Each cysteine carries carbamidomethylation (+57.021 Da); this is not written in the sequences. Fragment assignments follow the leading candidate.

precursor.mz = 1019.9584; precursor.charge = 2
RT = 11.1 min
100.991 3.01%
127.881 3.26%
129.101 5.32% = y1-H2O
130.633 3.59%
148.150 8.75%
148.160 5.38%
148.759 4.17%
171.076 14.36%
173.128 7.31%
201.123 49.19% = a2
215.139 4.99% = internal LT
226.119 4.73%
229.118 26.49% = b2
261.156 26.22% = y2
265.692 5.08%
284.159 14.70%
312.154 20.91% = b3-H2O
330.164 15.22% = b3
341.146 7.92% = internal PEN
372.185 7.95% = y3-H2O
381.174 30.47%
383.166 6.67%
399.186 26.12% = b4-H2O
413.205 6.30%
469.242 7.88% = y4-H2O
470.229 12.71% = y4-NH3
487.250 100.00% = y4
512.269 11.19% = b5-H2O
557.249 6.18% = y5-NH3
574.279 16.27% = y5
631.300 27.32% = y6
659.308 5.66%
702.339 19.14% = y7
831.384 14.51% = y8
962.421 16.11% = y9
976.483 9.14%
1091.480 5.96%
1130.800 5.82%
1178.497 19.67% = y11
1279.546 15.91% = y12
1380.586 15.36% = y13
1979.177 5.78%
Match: DLTSLETTSEMEAGSPENK
Estimated probability: 0.99
Next best: -
Modifications: none | Chemical formula: C82H135N21O37S | Calculated mass: 2037.9048 Da | Bond coverage: 12 of 18 | Observed mass: 2037.902 Da | Residues the ladder does not order: D1-L2, S4-E6, S9-E10, P16-E17, N18-K19

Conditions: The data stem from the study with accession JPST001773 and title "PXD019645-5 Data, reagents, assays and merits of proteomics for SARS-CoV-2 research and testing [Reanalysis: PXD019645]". Enzyme used for proteolysis: trypsin. The measurements were made on Orbitrap Fusion Lumos.